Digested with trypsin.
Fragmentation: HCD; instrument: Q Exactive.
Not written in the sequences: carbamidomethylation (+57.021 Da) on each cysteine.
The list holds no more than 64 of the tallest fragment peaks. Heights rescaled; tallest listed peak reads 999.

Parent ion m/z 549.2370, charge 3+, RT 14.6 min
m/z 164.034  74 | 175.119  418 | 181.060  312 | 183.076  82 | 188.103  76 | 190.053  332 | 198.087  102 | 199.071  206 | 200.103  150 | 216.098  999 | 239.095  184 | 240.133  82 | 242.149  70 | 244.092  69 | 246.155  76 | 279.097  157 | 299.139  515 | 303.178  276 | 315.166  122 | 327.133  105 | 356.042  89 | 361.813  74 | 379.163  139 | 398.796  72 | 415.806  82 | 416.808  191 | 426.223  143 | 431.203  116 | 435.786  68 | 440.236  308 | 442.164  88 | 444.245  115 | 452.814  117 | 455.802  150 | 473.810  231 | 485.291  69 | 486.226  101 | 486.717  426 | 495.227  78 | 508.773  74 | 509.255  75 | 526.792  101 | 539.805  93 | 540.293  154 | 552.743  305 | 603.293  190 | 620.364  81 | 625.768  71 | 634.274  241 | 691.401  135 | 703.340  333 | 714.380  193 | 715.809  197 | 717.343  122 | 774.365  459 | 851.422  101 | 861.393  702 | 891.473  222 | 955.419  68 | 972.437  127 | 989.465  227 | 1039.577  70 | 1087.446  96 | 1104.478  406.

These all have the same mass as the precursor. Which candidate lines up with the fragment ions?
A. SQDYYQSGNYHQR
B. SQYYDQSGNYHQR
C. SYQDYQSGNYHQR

Which one? B, SQYYDQSGNYHQR. Matching b and y ions: 12 for A, 16 for B and 12 for C.

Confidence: almost certain
Annotated peaks: 175.119 -> y1, 188.103 -> a2, 198.087 -> b2-H2O, 199.071 -> b2-NH3, 216.098 -> b2, 244.092 -> int DQ, 279.097 -> int YD, 299.139 -> int YY-CO, 303.178 -> y2, 327.133 -> int YY, 379.163 -> b3, 431.203 -> y7++, 440.236 -> y3, 442.164 -> int YYD, 486.226 -> y8-H2O++, 486.717 -> y8-NH3++, 495.227 -> y8++, 552.743 -> y9++, 603.293 -> y4, 625.768 -> y10-NH3++, 634.274 -> y10++, 715.809 -> y11++, 717.343 -> y5, 774.365 -> y6, 861.393 -> y7, 972.437 -> y8-NH3, 989.465 -> y8, 1087.446 -> y9-NH3, 1104.478 -> y9